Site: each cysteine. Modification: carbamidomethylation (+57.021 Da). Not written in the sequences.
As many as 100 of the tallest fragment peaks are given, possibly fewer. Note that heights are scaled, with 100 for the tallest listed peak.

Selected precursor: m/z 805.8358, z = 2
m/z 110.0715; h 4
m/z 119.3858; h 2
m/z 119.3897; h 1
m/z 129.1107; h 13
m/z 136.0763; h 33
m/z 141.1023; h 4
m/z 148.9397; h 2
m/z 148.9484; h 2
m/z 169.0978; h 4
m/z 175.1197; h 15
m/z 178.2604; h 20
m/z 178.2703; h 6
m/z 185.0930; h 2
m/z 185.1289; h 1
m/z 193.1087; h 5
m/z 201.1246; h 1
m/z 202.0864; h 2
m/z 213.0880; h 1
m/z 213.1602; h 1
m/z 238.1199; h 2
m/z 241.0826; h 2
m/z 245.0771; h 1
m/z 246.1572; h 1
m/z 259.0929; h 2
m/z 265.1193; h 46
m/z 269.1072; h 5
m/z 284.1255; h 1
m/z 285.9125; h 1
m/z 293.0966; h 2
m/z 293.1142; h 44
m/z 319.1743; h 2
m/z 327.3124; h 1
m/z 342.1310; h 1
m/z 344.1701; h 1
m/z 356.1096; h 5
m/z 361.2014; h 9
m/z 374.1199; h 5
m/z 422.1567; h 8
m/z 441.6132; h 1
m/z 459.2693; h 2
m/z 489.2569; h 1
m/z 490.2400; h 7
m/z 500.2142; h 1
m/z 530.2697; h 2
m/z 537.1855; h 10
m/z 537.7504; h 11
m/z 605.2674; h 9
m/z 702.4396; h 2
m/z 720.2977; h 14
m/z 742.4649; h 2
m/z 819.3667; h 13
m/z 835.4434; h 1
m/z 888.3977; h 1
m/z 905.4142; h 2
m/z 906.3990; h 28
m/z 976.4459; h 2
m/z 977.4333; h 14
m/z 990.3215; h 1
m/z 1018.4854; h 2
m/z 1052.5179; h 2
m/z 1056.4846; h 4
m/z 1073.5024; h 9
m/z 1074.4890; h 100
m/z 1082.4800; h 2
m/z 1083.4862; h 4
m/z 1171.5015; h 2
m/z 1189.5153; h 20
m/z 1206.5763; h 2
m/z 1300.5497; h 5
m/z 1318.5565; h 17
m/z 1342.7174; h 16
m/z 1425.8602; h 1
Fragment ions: 136.0763 imm(Y); 141.1023 int. PA-CO; 169.0978 int. PA; 175.1197 y1; 185.0930 int. DP-CO; 213.0880 int. DP; 241.0826 int. EE-H2O; 245.0771 int. ED; 259.0929 int. EE; 265.1193 a2; 284.1255 int. DPA; 293.1142 b2; 342.1310 int. EDP; 344.1701 y2-NH3; 356.1096 int. EED-H2O; 361.2014 y2; 374.1199 int. EED; 422.1567 b3; 490.2400 y3; 537.1855 b4; 537.7504 y9++; 605.2674 y4; 720.2977 y5; 819.3667 y6; 906.3990 y7; 977.4333 y8; 1056.4846 y9-H2O; 1074.4890 y9; 1171.5015 y10-H2O; 1189.5153 y10; 1300.5497 y11-H2O; 1318.5565 y11
What it could be:
* YEEDPASVDDQ[Deamidated]WR, 0.98
Mods: deamidation on Q11
Calculated monoisotopic mass: 1609.6532 Da
Precursor neutral mass: 1609.657 Da
Order not fixed by the main ion series: Y1-E2

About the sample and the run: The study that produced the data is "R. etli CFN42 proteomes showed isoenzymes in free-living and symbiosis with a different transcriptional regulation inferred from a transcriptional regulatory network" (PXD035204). The sample was sourced from Rhizobium etli CFN 42. Cleaved with trypsin. MS/MS on LTQ, fragmentation by HCD.